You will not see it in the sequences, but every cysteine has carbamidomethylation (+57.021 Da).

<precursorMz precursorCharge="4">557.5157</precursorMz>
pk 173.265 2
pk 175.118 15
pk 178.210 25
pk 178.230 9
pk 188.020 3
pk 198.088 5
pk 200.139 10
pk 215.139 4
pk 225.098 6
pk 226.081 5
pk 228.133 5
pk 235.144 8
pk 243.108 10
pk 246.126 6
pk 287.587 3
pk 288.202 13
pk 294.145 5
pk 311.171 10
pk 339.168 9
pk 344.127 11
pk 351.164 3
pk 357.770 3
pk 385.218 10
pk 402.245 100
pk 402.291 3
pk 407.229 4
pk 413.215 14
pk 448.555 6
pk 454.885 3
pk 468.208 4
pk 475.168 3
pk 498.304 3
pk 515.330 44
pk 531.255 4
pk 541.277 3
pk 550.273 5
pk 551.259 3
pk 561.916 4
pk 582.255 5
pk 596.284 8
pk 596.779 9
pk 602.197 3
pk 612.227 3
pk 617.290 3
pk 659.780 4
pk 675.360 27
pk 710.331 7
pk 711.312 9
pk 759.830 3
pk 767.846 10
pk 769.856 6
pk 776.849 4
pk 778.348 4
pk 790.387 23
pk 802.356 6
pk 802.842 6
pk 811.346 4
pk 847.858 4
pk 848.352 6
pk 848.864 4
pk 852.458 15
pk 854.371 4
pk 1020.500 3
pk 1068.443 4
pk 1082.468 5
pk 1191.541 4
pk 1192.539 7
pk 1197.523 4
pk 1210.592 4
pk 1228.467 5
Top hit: QNIEDK[GG]VHMPMDCINIR
Probability correct: 90%
Mods: a diglycine remnant of ubiquitin on K6; Mass error: -0.3 ppm; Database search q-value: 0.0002; Protein match: Pleckstrin homology domain-containing family B member 2 (PLEKHB2, Q96CS7); Residues: 41-57; Residues the ladder does not order: Q1-N2, I3-M11
Annotation: y1 (175.118), internal NI-CO (200.139), b2-H2O (225.098), b2-NH3 (226.081), internal NI (228.133), b2 (243.108), y2 (288.202), b3-NH3 (339.168), internal PMD (344.127), y3-NH3 (385.218), y3 (402.245), b4-NH3 (468.208), internal MPMD (475.168), y4-NH3 (498.304), y4 (515.330), b8-NH3++ (531.255), b5-H2O (582.255), b9-H2O++ (596.284), b9-NH3++ (596.779), y5 (675.360), b11-H2O++ (710.331), b12-H2O++ (767.846), b12++ (776.849), y6 (790.387), b13-H2O++ (847.858), b13-NH3++ (848.352), b9-NH3 (1192.539)

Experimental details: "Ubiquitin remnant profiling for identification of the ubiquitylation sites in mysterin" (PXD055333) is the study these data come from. Sample: Homo sapiens. Recorded for this sample: strain: HEK293T; material: cells; genotype: mysterin wild type overexpression; extract: K-ε-GG ubiquitin remnant peptide enrichment. Protease for the digest: trypsin. Which instrument and fragmentation? Orbitrap Fusion Lumos and HCD.